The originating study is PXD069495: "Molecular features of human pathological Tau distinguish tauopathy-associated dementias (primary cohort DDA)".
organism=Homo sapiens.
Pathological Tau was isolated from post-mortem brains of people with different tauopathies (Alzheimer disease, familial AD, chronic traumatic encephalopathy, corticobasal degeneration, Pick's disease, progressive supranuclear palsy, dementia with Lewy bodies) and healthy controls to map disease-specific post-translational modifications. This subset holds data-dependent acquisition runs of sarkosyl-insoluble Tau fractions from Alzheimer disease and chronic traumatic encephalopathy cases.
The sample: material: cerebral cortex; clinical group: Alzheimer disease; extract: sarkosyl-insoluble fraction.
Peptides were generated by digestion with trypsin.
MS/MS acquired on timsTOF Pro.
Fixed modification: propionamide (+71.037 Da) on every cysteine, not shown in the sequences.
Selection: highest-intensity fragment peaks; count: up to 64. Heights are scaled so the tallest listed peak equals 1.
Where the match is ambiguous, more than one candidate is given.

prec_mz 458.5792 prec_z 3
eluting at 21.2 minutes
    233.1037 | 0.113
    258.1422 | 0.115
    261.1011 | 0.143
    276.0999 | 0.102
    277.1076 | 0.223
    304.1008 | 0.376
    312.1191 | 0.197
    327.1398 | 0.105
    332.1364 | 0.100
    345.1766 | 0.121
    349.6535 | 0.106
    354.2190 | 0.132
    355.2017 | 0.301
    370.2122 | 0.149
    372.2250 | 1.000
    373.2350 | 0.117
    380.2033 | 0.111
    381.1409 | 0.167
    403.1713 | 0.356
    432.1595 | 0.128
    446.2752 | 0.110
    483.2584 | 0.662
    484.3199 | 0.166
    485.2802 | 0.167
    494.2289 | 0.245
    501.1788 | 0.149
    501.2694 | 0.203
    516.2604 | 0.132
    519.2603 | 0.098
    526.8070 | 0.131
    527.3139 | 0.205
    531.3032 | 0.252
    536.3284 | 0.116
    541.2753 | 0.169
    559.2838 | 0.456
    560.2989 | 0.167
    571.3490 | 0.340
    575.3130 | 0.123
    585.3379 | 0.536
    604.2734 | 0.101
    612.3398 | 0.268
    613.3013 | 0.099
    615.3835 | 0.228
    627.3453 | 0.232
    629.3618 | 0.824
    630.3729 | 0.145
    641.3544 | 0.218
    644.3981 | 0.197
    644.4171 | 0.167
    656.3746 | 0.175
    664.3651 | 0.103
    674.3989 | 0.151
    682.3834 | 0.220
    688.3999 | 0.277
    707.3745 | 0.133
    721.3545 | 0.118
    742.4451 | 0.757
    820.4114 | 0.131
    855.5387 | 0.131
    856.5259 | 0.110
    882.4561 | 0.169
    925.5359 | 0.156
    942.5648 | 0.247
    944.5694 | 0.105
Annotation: y3 +PQK = 372.23, y4 +E = 501.27, y5 +K = 629.36, y6 +L = 742.45, y7 +L = 855.54, y8 +S = 942.56, b2 +CE = 304.10, b3 +Q = 432.16, y2-NH3 = 258.14, y3-NH3 = 355.20, y4-H2O = 483.26, y5-NH3 = 612.34, y8-NH3 = 925.54, y9-H2O(2+) = 526.81, b4-H2O = 501.18, b9-H2O(2+) = 541.28, a2 = 276.10
Peptide: CEQSLLKEPQK
P(correct): 99%
Runners-up: none close
Molecular formula: C58H100N16O20S | Error: +10.0 ppm | Backbone bonds with an ion: 7 of 10 | Source protein: Neurochondrin (NCDN, Q9UBB6) | Protein positions: 351-361 | Taxon: Homo sapiens | Neutral mass: 1372.716 Da